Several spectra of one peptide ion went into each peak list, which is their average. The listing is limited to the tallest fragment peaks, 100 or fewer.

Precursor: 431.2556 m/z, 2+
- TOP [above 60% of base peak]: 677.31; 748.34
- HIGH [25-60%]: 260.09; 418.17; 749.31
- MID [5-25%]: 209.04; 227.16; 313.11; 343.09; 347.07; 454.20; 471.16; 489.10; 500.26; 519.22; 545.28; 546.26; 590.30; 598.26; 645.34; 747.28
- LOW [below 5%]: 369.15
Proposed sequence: IASATSAIK, 99%
Modified residues: none
Fragment annotation:
* 260.09 = y2
* 418.17 = y4
* 519.22 = y5
* 590.30 = y6
* 677.31 = y7
* 748.34 = y8
* 343.09 = b4
* 313.11 = y3-18
* 749.31 = y8 isotope

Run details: Derived from Zea mays. Fragmentation | HCD. The fragment scans are low resolution (about ±0.5 m/z).